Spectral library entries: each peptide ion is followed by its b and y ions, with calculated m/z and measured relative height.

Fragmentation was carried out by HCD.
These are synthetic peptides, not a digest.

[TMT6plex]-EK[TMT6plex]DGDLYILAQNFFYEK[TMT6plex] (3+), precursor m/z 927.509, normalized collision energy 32
359.213 : 1 = b1;
376.276 : 19 = y1;
416.252 : 18 = b3^2;
502.277 : 41 = b5^2;
505.318 : 20 = y2;
558.819 : 21 = b6^2;
640.350 : 94 = b7^2;
668.382 : 33 = y3;
696.892 : 100 = b8^2;
716.471 : 1 = b2;
753.434 : 70 = b9^2;
788.953 : 37 = b10^2;
815.450 : 34 = y4;
831.498 : 5 = b3;
852.982 : 21 = b11^2;
888.519 : 2 = b4;
910.004 : 20 = b12^2;
962.518 : 21 = y5;
983.538 : 12 = b13^2;
1003.546 : 7 = b5;
1057.072 : 3 = b14^2;
1076.561 : 22 = y6;
1116.630 : 5 = b6;
1138.604 : 1 = b15^2;
1203.125 : 1 = b16^2;
1204.620 : 15 = y7;
1275.657 : 19 = y8;
1279.693 : 11 = b7;
1388.741 : 10 = y9;
1392.777 : 9 = b8;
1501.825 : 2 = y10;
1505.862 : 6 = b9;
1576.899 : 5 = b10;
1704.957 : 1 = b11

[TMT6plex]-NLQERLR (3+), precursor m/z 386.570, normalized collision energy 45
175.119 : 61 = y1;
222.656 : 4 = y3^2;
288.203 : 22 = y2;
344.213 : 100 = b1;
351.206 : 2 = y5^2;
407.748 : 2 = y6^2;
444.304 : 1 = y3;
457.297 : 13 = b2;
585.356 : 3 = b3;
714.398 : 2 = b4

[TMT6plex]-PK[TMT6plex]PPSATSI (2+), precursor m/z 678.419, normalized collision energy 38
132.102 : 7 = y1;
219.134 : 24 = y2;
320.182 : 3 = y3;
327.223 : 2 = b1;
439.797 : 1 = b4^2;
483.313 : 68 = b5^2;
518.831 : 81 = b6^2;
569.355 : 96 = b7^2;
575.304 : 7 = y6;
612.871 : 55 = b8^2;
672.356 : 100 = y7;
684.481 : 60 = b2;
781.534 : 2 = b3;
965.618 : 5 = b5;
1029.614 : 4 = y8;
1036.656 : 7 = b6;
1137.703 : 3 = b7;
1224.735 : 1 = b8

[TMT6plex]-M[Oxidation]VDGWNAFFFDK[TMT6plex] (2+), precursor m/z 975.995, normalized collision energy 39
376.276 : 100 = y1;
377.206 : 13 = b1;
476.274 : 3 = b2;
491.303 : 19 = y2;
591.301 : 9 = b3;
638.371 : 22 = y3;
648.322 : 3 = b4;
785.440 : 24 = y4;
834.402 : 2 = b5;
932.508 : 15 = y5;
948.445 : 2 = b6;
1003.545 : 11 = y6;
1117.588 : 10 = y7;
1166.550 : 1 = b8;
1360.689 : 10 = y9;
1475.716 : 2 = y10;
1574.784 : 2 = y11

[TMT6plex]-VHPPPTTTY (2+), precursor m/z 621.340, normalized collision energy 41
182.081 : 6 = y1;
283.129 : 5 = y2;
329.239 : 40 = b1;
330.705 : 2 = b4^2;
466.298 : 100 = b2;
563.350 : 5 = b3;
582.277 : 2 = y5;
679.330 : 10 = y6;
776.383 : 3 = y7

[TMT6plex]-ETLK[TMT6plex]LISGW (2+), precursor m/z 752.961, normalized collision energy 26
205.097 : 3 = y1;
262.119 : 2 = y2;
349.151 : 3 = y3;
359.213 : 14 = b1;
460.260 : 6 = b2;
462.235 : 2 = y4;
465.805 : 14 = b4^2;
522.347 : 30 = b5^2;
573.345 : 7 = b3;
575.319 : 2 = y5;
578.889 : 100 = b6^2;
622.405 : 58 = b7^2;
650.916 : 40 = b8^2;
930.602 : 4 = b4;
932.577 : 8 = y6;
1043.687 : 3 = b5;
1045.661 : 4 = y7;
1146.708 : 10 = y8;
1156.771 : 3 = b6

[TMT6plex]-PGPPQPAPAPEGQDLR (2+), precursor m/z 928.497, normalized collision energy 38
175.119 : 23 = y1;
288.203 : 100 = y2;
384.244 : 58 = b2;
481.297 : 9 = b3;
588.310 : 27 = y5;
706.409 : 39 = b5;
717.353 : 6 = y6;
736.878 : 8 = y14^2;
814.405 : 12 = y7;
874.498 : 20 = b7;
982.495 : 16 = y9;
1042.588 : 10 = b9;
1150.585 : 27 = y11;
1375.696 : 9 = y13

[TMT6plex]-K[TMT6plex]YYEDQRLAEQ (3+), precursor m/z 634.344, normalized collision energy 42
147.076 : 27 = y1;
276.119 : 4 = y2;
294.218 : 25 = b1^2;
347.156 : 1 = y3;
375.749 : 19 = b2^2;
457.281 : 19 = b3^2;
460.240 : 1 = y4;
521.802 : 26 = b4^2;
579.316 : 100 = b5^2;
587.428 : 6 = b1;
616.341 : 26 = y5;
643.345 : 20 = b6^2;
721.396 : 3 = b7^2;
744.400 : 66 = y6;
750.491 : 2 = b2;
777.938 : 2 = b8^2;
813.456 : 2 = b9^2;
859.427 : 7 = y7;
913.555 : 1 = b3;
988.469 : 5 = y8;
1151.533 : 6 = y9;
1157.624 : 3 = b5;
1285.683 : 2 = b6;
1314.596 : 7 = y10

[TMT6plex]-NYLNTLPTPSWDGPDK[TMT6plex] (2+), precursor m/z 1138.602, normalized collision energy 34
344.213 : 18 = b1;
376.276 : 52 = y1;
491.303 : 2 = y2;
507.276 : 23 = b2;
565.788 : 2 = y8^2;
588.355 : 11 = y3;
620.361 : 27 = b3;
645.377 : 100 = y4;
664.838 : 1 = y10^2;
734.403 : 23 = b4;
760.404 : 13 = y5;
835.451 : 42 = b5;
946.483 : 5 = y6;
948.535 : 53 = b6;
1033.515 : 2 = y7;
1045.588 : 1 = b7;
1130.568 : 40 = y8;
1146.636 : 9 = b8;
1328.668 : 27 = y10;
1330.720 : 6 = b10;
1441.752 : 2 = y11;
1542.800 : 1 = y12;
1631.827 : 3 = b12;
1656.843 : 1 = y13

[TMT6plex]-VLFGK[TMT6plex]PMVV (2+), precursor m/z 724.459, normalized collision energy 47
217.155 : 4 = y2;
329.239 : 100 = b1;
442.323 : 53 = b2;
445.248 : 3 = y4;
502.339 : 11 = b5^2;
550.865 : 2 = b6^2;
589.391 : 18 = b3;
616.385 : 3 = b7^2;
646.413 : 15 = b4;
802.506 : 2 = y5;
859.527 : 2 = y6